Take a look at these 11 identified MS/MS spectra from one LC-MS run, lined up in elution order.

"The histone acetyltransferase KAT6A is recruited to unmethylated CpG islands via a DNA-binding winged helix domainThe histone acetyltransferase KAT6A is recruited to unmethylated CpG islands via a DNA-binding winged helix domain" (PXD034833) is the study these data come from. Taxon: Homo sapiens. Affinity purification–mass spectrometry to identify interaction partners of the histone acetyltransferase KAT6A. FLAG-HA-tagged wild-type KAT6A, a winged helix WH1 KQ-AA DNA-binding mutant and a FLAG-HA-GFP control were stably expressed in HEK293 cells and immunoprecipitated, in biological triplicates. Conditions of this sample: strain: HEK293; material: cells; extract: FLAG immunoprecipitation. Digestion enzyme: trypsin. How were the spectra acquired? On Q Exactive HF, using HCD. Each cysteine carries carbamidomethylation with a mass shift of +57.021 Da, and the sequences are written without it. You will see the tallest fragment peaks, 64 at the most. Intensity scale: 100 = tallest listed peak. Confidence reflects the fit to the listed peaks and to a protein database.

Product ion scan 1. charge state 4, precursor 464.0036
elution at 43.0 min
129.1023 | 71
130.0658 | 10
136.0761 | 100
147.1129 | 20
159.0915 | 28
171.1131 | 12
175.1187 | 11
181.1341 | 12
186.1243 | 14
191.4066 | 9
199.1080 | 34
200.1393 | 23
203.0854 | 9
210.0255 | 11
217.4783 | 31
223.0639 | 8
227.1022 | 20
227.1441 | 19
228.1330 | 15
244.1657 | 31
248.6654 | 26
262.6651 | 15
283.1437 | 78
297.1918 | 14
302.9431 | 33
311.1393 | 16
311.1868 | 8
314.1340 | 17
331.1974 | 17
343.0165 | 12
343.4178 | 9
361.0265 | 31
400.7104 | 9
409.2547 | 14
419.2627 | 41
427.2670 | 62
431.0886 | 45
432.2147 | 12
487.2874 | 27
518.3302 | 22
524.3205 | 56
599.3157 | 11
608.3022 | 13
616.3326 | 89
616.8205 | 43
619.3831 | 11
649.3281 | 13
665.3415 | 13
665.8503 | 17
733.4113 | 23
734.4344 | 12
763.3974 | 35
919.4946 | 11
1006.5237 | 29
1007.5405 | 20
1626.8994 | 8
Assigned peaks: {"129.1023": "y(1)-H2O", "147.1129": "y(1)", "159.0915": "immonium W", "200.1393": "a(2)", "228.1330": "b(2)", "262.6651": "b(5) 2+", "297.1918": "int(KAP)", "311.1868": "b(6) 2+", "314.1340": "int(PES)", "409.2547": "b(4)-H2O", "419.2627": "y(4)", "427.2670": "b(4)", "518.3302": "y(5)", "524.3205": "b(5)", "608.3022": "y(11)-NH3 2+", "616.8205": "y(11) 2+", "619.3831": "y(6)", "665.3415": "y(12) 2+", "733.4113": "y(7)", "919.4946": "y(8)", "1006.5237": "y(9)"}
Rank 1: NLKAPPPESWNTVSGKK [near certain, 99%]
Cleavages seen: 11 of 16
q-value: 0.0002
Precursor neutral mass: 1851.985 Da

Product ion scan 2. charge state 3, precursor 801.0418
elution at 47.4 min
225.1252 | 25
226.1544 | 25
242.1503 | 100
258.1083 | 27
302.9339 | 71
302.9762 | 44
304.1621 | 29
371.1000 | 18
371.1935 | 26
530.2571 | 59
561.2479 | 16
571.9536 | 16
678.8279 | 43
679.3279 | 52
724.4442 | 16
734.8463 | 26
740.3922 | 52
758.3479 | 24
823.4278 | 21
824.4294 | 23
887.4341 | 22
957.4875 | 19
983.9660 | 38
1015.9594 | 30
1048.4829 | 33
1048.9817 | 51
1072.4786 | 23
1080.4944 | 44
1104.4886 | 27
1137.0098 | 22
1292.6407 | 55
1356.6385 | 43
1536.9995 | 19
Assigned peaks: {"225.1252": "b(2)-NH3", "226.1544": "int(PK)", "242.1503": "b(2)", "258.1083": "int(QE)", "304.1621": "y(2)", "371.1935": "b(3)", "530.2571": "y(4)", "678.8279": "y(11) 2+", "679.3279": "y(11) 2+ isotope", "734.8463": "y(12)-NH3 2+", "740.3922": "y(6)", "823.4278": "y(7)-CH4SO", "887.4341": "y(7)", "983.9660": "y(17)-CH4SO 2+", "1015.9594": "y(17) 2+", "1048.4829": "y(18)-CH4SO 2+", "1048.9817": "y(18)-CH4SO 2+ isotope", "1080.4944": "y(18) 2+", "1356.6385": "y(11)"}
Rank 1: IQESEETVEPKEDM[Oxidation]PLPEER [very likely, 90%]
Cleavages seen: 7 of 19
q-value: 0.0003
Precursor neutral mass: 2400.104 Da

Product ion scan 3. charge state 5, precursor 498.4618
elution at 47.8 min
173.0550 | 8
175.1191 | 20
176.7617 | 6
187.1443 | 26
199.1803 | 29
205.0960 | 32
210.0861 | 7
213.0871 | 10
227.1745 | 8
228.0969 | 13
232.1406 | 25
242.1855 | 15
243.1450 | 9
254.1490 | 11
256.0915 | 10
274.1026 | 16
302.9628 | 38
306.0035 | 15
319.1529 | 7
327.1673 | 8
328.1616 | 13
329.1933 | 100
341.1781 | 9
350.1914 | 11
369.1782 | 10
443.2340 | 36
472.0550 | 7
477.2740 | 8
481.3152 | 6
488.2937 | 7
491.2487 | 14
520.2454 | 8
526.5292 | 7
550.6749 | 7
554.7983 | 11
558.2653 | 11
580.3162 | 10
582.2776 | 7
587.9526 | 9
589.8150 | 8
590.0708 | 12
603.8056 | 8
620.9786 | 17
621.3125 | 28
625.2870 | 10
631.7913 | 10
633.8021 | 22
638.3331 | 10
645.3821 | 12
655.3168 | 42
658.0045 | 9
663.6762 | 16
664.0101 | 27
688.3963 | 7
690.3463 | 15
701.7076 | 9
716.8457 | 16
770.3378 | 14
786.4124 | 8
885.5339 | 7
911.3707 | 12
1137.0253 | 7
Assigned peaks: {"173.0550": "b(2)", "175.1191": "y(1)", "199.1803": "int(IL-CO)", "213.0871": "int(DP)", "227.1745": "int(IL)", "232.1406": "y(2)", "242.1855": "int(LK)", "243.1450": "int(NK)", "256.0915": "b(3)-H2O", "274.1026": "b(3)", "319.1529": "y(6)-H2O 2+", "328.1616": "y(6) 2+", "329.1933": "y(3)", "369.1782": "b(4)-H2O", "443.2340": "y(4)", "558.2653": "y(5)", "587.9526": "y(16) 3+", "620.9786": "y(17) 3+", "621.3125": "y(17) 3+ isotope", "631.7913": "y(11) 2+", "655.3168": "y(6)", "663.6762": "y(18) 3+", "664.0101": "y(18) 3+ isotope", "716.8457": "y(13) 2+", "770.3378": "y(7)"}
Rank 1: DGTILKVSNKGLNSYKDPDNPGR [near certain, 99%]
Cleavages seen: 14 of 22
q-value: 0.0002
Precursor neutral mass: 2487.273 Da

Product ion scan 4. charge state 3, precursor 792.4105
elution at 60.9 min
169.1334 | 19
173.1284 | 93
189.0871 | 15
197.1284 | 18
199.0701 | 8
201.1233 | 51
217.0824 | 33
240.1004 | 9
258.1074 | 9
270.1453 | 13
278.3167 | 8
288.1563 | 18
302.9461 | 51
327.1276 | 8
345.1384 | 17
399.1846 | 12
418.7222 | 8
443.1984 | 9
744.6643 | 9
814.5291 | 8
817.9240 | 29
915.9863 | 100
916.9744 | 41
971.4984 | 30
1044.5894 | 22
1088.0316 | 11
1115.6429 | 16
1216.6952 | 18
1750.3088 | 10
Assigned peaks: {"169.1334": "int(PV-CO)", "173.1284": "a(2)", "189.0871": "int(SE-CO)", "197.1284": "int(PV)", "199.0701": "int(SE-H2O)", "201.1233": "b(2)", "217.0824": "int(SE)", "240.1004": "int(EQ-H2O)", "258.1074": "int(EQ)", "270.1453": "b(3)-H2O", "288.1563": "b(3)", "327.1276": "int(SEQ-H2O)", "345.1384": "int(SEQ)", "399.1846": "b(4)-H2O", "443.1984": "int(PVMD)", "817.9240": "y(15) 2+", "915.9863": "y(17) 2+", "971.4984": "y(18)-NH3 2+", "1115.6429": "y(10)", "1216.6952": "y(11)"}
Rank 1: SLSEQPVMDTATATEQAKQLVK [very likely, 90%]
Cleavages seen: 6 of 21
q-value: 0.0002
Precursor neutral mass: 2374.210 Da

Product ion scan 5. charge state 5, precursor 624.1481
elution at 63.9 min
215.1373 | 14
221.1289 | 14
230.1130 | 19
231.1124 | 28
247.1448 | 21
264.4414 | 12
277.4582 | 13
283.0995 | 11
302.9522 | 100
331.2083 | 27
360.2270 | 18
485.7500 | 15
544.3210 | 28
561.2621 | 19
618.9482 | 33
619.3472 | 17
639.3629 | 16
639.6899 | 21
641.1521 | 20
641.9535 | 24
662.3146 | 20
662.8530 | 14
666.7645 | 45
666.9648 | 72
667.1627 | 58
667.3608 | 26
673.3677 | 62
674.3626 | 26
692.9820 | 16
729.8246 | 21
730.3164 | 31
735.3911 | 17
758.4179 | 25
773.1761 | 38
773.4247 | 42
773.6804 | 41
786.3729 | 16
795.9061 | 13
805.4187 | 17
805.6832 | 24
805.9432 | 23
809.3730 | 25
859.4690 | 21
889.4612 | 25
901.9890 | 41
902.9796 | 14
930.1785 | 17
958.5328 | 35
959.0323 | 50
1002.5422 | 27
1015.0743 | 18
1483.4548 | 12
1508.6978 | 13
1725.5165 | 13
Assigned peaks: {"331.2083": "y(3)", "485.7500": "y(9)-NH3 2+", "544.3210": "y(5)", "639.3629": "b(16) 3+", "667.3608": "b(11) 2+", "673.3677": "y(6)", "805.4187": "b(7)-H2O", "859.4690": "y(8)", "901.9890": "b(15) 2+", "958.5328": "b(16) 2+", "959.0323": "b(16) 2+ isotope", "1015.0743": "b(17) 2+"}
Rank 1: LVEDTKHRPKENLELILTQSVENVGVR [very likely, 90%]
Cleavages seen: 8 of 26
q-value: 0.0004
Precursor neutral mass: 3115.704 Da

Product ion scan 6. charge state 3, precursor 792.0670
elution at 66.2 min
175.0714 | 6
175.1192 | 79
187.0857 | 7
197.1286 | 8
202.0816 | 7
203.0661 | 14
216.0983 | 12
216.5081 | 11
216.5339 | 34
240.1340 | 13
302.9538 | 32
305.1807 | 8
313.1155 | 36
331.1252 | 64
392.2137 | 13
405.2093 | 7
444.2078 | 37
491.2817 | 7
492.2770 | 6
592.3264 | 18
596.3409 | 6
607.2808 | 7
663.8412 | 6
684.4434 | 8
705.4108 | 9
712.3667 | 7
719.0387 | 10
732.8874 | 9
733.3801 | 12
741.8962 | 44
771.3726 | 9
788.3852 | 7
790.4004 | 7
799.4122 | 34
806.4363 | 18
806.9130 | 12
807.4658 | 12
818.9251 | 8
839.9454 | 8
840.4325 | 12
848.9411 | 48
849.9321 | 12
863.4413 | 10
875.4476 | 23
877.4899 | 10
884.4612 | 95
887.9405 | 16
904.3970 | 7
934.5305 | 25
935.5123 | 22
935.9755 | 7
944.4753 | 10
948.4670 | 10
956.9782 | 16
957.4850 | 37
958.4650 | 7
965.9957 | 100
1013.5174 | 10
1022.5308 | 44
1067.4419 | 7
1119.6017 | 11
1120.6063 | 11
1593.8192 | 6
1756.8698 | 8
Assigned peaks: {"175.0714": "a(2)", "175.1192": "y(1)", "203.0661": "b(2)", "216.0983": "int(SQ)", "313.1155": "b(3)-H2O", "331.1252": "b(3)", "444.2078": "b(4)", "607.2808": "b(5)", "732.8874": "y(12)-H2O 2+", "733.3801": "y(12)-NH3 2+", "741.8962": "y(12) 2+", "790.4004": "y(13)-H2O 2+", "799.4122": "y(13) 2+", "839.9454": "y(14)-H2O 2+", "840.4325": "y(14)-NH3 2+", "848.9411": "y(14) 2+", "875.4476": "y(15)-H2O 2+", "884.4612": "y(15) 2+", "956.9782": "y(16)-H2O 2+", "957.4850": "y(16)-NH3 2+", "965.9957": "y(16) 2+", "1013.5174": "y(17)-H2O 2+", "1022.5308": "y(17) 2+"}
Rank 1: DSQLYAVDYETLTRPFSGRR [very likely, 90%]
Cleavages seen: 8 of 19
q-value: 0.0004
Precursor neutral mass: 2373.179 Da

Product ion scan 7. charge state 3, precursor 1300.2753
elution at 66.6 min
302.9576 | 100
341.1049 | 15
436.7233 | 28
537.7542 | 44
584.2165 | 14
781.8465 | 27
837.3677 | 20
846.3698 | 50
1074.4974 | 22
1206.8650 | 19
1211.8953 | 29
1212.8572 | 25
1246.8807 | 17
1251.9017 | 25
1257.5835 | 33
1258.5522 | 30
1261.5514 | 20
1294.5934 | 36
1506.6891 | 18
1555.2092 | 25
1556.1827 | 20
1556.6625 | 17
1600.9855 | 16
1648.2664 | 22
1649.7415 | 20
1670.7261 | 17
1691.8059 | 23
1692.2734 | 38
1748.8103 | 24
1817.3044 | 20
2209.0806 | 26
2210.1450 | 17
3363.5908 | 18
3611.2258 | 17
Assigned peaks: {"436.7233": "y(7) 2+", "537.7542": "y(9) 2+", "781.8465": "y(13) 2+", "837.3677": "y(14)-H2O 2+", "846.3698": "y(14) 2+", "1074.4974": "y(9)", "1211.8953": "y(32) 3+", "1294.5934": "prec-NH3 3+", "1555.2092": "y(27) 2+", "1648.2664": "y(29) 2+", "1748.8103": "b(31) 2+", "1817.3044": "y(32) 2+"}
Rank 1: KHHNSSVVTETISETTEVLDEPFEDSDSERPMPR [very likely, 90%]
Cleavages seen: 8 of 33
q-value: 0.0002
Precursor neutral mass: 3897.804 Da

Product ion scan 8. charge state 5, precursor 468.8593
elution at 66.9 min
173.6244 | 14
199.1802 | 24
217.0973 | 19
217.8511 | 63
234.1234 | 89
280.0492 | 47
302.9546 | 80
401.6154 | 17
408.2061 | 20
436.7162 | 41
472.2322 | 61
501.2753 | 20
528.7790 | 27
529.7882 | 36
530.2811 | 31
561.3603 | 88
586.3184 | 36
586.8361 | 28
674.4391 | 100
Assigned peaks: {"408.2061": "b(7) 2+", "436.7162": "b(8) 2+", "472.2322": "b(9) 2+", "501.2753": "y(8) 2+", "528.7790": "b(10) 2+", "529.7882": "y(9) 2+"}
Rank 1: KSARDEQGALLLGHELQSFLK [very likely, 90%]
Cleavages seen: 6 of 20
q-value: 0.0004
Precursor neutral mass: 2339.260 Da

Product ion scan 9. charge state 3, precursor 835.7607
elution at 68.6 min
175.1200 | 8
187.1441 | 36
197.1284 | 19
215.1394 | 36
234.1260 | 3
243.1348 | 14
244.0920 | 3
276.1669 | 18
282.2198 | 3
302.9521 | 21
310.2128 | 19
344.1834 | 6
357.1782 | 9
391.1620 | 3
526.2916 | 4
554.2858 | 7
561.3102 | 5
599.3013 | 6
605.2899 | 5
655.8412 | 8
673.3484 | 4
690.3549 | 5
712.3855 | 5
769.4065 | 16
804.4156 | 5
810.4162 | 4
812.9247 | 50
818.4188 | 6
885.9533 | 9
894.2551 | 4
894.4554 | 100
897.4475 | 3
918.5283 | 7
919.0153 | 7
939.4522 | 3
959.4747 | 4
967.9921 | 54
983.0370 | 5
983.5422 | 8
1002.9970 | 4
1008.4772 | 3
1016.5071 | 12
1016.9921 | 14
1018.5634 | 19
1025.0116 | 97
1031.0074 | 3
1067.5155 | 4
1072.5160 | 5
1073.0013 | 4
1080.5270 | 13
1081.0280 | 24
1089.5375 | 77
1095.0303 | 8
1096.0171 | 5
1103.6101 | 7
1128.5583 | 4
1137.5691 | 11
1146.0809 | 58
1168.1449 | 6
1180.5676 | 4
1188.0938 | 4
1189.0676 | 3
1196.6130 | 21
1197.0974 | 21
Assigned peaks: {"175.1200": "y(1)", "187.1441": "a(2)", "197.1284": "b(2)-H2O", "215.1394": "b(2)", "243.1348": "int(LE)", "244.0920": "int(EN)", "276.1669": "y(2)", "310.2128": "b(3)-H2O", "344.1834": "int(TLE)", "357.1782": "int(LEN)", "391.1620": "int(ENF)", "554.2858": "b(5)-NH3", "561.3102": "y(4)", "599.3013": "y(9) 2+", "655.8412": "y(10) 2+", "690.3549": "y(5)", "712.3855": "y(11) 2+", "769.4065": "y(12) 2+", "804.4156": "y(13)-NH3 2+", "812.9247": "y(13) 2+", "885.9533": "y(14)-NH3 2+", "894.4554": "y(14) 2+", "959.4747": "y(15)-NH3 2+", "967.9921": "y(15) 2+", "1016.5071": "y(16)-NH3 2+", "1025.0116": "y(16) 2+", "1080.5270": "y(17)-H2O 2+", "1081.0280": "y(17)-NH3 2+", "1089.5375": "y(17) 2+", "1137.5691": "y(18)-NH3 2+", "1146.0809": "y(18) 2+", "1180.5676": "y(9)-NH3", "1188.0938": "y(19)-NH3 2+", "1196.6130": "y(19) 2+"}
Rank 1: LTLENFYSNLILQHEERETR [near certain, 99%]
Cleavages seen: 15 of 19
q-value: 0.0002
Precursor neutral mass: 2504.260 Da

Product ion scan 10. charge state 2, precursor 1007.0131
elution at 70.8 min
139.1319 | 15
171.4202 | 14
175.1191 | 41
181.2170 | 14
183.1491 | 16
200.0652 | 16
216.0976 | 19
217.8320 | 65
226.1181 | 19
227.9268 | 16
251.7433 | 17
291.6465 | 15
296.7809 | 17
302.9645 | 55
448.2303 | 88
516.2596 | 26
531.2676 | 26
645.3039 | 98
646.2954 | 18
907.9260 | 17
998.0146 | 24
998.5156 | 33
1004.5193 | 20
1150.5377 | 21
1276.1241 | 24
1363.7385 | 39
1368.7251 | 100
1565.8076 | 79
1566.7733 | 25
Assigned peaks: {"175.1191": "y(1)", "448.2303": "y(3)", "516.2596": "b(4)", "645.3039": "b(5)", "998.0146": "prec-H2O 2+", "998.5156": "prec-H2O 2+ isotope", "1004.5193": "y(8)", "1368.7251": "y(12)", "1565.8076": "b(14)"}
Rank 1: VRMEEPPAVSLLQDWSR [very likely, 90%]
Cleavages seen: 5 of 16
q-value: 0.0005
Precursor neutral mass: 2012.012 Da

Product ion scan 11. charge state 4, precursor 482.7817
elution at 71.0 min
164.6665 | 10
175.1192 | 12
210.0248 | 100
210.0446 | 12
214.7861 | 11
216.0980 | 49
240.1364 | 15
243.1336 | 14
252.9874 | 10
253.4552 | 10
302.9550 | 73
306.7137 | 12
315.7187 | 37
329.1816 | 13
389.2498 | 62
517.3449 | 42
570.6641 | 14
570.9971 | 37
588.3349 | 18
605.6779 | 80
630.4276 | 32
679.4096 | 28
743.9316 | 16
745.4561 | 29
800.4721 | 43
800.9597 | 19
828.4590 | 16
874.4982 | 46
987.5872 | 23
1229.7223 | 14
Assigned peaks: {"175.1192": "y(1)", "216.0980": "int(SQ)", "243.1336": "int(LE)", "306.7137": "y(5)-H2O 2+", "315.7187": "y(5) 2+", "329.1816": "b(3)", "389.2498": "y(3)", "517.3449": "y(4)", "605.6779": "y(15) 3+", "630.4276": "y(5)", "679.4096": "y(11) 2+", "743.9316": "y(12) 2+", "745.4561": "y(6)", "800.4721": "y(13) 2+", "828.4590": "b(7)", "874.4982": "y(7)", "987.5872": "y(8)", "1229.7223": "y(10)"}
Rank 1: ISQLEKELIEDLKTLR [near certain, 99%]
Cleavages seen: 13 of 15
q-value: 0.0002
Precursor neutral mass: 1927.098 Da